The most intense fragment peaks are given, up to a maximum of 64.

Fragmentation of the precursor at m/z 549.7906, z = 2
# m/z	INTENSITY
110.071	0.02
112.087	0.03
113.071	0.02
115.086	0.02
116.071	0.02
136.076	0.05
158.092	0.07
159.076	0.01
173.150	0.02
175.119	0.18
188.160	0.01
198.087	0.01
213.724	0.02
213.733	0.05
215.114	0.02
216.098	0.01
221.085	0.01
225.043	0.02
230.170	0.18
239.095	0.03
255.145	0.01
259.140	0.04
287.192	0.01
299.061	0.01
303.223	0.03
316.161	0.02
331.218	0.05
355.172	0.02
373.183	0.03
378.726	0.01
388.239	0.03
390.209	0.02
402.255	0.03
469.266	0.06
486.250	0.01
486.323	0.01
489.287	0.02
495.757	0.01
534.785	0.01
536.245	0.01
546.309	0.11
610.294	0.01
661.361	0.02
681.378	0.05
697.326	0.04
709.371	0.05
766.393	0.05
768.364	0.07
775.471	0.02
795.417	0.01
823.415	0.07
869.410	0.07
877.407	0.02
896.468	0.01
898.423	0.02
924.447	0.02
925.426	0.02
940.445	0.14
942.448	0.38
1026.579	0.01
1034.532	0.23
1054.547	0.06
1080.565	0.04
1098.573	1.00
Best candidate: [TMT6plex]-TASGYGGTR
Conf.: 0.99
Other candidates: n/a
Modified residues: a TMT 6/10/11-plex tag on the N-terminus; Molecular formula: C43[13C]4H76N13[15N]O16; Monoisotopic mass: 1097.5668 Da; Share of listed intensity explained: 59%; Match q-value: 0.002; Taxon: Homo sapiens; Order not shown by the fragments: none
Fragment annotation: 112.09 [Imm-R-NH3] | 136.08 [Imm-Y] | 158.09 [y1-NH3] | 175.12 [y1] | 198.09 [int ASG-H2O] | 216.10 [int ASG] | 230.17 [cleaved tag] | 259.14 [y2-NH3] | 303.22 [a1] | 316.16 [y3-NH3] | 331.22 [b1] | 373.18 [y4-NH3] | 390.21 [y4] | 402.26 [b2] | 489.29 [b3] | 536.25 [y5-NH3] | 546.31 [b4] | 610.29 [y6] | 681.38 [a5] | 697.33 [y7] | 709.37 [b5] | 766.39 [b6] | 768.36 [y8] | 795.42 [a7] | 823.42 [b7] | 1098.57 [parent]

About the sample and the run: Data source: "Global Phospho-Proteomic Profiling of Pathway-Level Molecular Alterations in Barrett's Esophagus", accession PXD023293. The sample derives from Homo sapiens. Sample details: material: esophageal biopsy; multiplexed: Barrett's esophagus, paired adjacent normal and non-Barrett's control biopsies. Proteolysis: trypsin. Spectra were acquired on Q Exactive HF-X. Fragment m/z values are singly charged equivalents where a charge could be assigned, and as recorded otherwise.